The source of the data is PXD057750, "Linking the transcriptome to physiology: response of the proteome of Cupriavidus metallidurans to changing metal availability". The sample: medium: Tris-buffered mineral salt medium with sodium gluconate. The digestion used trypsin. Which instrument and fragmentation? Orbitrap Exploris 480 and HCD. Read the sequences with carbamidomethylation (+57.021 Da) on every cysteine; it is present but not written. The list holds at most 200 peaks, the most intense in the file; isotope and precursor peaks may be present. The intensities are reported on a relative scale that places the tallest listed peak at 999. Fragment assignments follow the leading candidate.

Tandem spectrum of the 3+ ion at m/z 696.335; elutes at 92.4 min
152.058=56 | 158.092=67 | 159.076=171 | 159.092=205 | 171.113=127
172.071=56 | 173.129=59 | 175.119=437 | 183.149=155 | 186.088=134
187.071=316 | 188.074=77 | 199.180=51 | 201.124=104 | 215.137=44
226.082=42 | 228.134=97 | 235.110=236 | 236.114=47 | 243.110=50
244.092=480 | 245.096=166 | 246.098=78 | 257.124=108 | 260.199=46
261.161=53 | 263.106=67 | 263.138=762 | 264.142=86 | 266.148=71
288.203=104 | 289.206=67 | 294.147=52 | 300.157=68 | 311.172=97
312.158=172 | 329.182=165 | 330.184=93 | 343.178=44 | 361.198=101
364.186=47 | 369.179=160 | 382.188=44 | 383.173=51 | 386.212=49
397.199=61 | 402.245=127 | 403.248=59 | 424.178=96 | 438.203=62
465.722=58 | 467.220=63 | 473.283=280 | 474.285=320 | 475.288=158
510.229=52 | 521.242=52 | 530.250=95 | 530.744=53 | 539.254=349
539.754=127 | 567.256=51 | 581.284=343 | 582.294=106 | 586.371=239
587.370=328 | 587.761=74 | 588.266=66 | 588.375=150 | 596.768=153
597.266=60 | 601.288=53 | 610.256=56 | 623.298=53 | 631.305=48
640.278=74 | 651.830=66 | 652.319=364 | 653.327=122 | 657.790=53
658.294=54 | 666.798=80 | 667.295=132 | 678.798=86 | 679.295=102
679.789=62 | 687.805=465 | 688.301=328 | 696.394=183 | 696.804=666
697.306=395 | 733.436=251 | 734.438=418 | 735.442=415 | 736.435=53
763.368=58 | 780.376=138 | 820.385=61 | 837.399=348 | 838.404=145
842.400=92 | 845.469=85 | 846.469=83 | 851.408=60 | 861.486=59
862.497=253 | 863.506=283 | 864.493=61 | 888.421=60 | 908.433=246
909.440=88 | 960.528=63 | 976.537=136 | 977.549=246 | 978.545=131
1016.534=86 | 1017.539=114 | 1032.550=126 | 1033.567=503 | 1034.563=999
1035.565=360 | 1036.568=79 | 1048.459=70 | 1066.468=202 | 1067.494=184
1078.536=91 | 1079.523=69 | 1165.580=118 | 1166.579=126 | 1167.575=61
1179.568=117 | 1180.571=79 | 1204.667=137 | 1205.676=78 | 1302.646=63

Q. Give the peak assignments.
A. y_1-NH3 = 158.092, W immonium = 159.092, y_1 = 175.119, internal-AGQ = 257.124, b_3-H2O = 294.147, b_3 = 312.158, internal-SGLA = 329.182, y_2 = 361.198, b_4 = 369.179, b_5-H2O = 438.203, b_6-H2O = 539.254, y_4 = 581.284, y_12^2 = 651.830, y_5 = 652.319, y_5 iso1 = 653.327, y_6 = 780.376, y_7-NH3 = 820.385, y_7 = 837.399, y_7 iso1 = 838.404, y_16-NH3^2 = 851.408, y_17^2 = 888.421, y_8 = 908.433, y_8 iso1 = 909.440, b_11-H2O = 1048.459, b_11 = 1066.468, y_10 = 1078.536, y_11 = 1165.580, y_11 iso1 = 1166.579, y_11 iso2 = 1167.575, b_12 = 1179.568, b_12 iso1 = 1180.571, y_12 = 1302.646

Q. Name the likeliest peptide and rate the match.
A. [-17.0265]-QSLGSTVEHSGLAGQAGYWR - very strong
Looks chimeric with: GEGLGNQFLANIR (2+, m/z 694.87): b_2 = 187.071, b_3 = 244.092, y_2 = 288.203, y_3 = 402.245, y_4 = 473.283, y_5 = 586.371, y_6 = 733.436